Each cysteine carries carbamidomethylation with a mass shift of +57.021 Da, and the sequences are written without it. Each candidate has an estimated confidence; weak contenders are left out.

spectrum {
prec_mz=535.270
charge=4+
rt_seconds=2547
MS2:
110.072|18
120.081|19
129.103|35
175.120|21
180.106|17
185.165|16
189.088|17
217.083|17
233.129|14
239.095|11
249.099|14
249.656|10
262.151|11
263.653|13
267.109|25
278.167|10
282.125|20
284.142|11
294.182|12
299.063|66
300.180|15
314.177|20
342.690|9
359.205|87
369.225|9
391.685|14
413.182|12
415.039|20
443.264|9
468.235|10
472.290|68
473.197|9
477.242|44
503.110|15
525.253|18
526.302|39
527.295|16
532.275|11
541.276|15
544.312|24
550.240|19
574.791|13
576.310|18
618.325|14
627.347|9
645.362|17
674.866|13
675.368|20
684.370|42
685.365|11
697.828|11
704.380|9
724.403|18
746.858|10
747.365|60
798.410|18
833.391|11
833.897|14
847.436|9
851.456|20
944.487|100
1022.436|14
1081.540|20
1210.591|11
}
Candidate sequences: {"KVTNTTPWEHPYPDLPSR": "90%"}
Mods: none | Theoretical neutral mass: 2137.0593 Da | Explained intensity: 55% | Precursor neutral mass: 2137.051 Da
Interpreted peaks:
* 175.120 = y1+
* 262.151 = y2+
* 359.205 = y3+
* 180.106 = y3++
* 472.290 = y4+
* 684.370 = y6+
* 342.690 = y6++
* 847.436 = y7+
* 944.487 = y8+
* 1081.540 = y9+
* 541.276 = y9++
* 1210.591 = y10+
* 747.365 = y12++
* 443.264 = b4+
* 544.312 = b5+
* 645.362 = b6+
* 833.897 = b14++
* 532.275 = y9-H2O++
* 526.302 = b5-H2O+
* 263.653 = b5-H2O++
* 627.347 = b6-H2O+
* 314.177 = b6-H2O++
* 724.403 = b7-H2O+
* 249.099 = internal EH-H2O
* 267.109 = internal EH
* 284.142 = internal PW
* 413.182 = internal PWE
* 550.240 = internal PWEH
* 110.072 = immonium H

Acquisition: The sample comes from Homo sapiens. Protein cleavage by trypsin. The technique used to fragment the peptides was HCD.